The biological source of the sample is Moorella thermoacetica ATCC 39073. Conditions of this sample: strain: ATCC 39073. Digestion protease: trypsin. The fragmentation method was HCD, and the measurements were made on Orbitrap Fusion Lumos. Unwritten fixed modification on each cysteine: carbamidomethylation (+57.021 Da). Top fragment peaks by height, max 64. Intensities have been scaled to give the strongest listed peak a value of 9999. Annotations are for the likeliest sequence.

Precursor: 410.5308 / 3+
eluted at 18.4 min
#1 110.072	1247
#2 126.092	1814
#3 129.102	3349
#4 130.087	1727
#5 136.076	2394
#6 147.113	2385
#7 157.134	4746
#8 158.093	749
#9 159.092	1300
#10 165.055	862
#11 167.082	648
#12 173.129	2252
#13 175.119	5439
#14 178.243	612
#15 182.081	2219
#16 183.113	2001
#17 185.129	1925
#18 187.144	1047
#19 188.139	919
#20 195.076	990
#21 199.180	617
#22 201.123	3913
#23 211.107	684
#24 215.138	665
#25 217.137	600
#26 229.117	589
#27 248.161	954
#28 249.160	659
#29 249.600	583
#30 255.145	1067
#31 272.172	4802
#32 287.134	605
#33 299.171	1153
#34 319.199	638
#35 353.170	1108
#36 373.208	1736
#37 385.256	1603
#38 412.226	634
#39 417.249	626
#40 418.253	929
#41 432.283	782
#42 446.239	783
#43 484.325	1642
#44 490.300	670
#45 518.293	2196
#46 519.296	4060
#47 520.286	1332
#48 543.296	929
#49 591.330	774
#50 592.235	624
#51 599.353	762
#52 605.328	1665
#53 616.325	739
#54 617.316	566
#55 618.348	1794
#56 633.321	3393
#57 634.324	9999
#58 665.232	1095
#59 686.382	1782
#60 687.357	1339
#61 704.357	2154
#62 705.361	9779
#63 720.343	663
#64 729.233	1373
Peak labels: 110.072 = Imm-H, 158.093 = y(1)-NH3, 175.119 = y(1), 255.145 = y(2)-NH3, 272.172 = y(2), 385.256 = y(3), 412.226 = y(7)²⁺, 484.325 = y(4), 599.353 = y(5), 686.382 = y(6), 729.233 = b(6)-NH3
Best hit: QMM[Oxidation]HSDVLPR
Conf.: toss-up, 60%
Competing matches: QM[Oxidation]MHSDVLPR (toss-up, 40%)
Too few site-determining ions to place the modification firmly.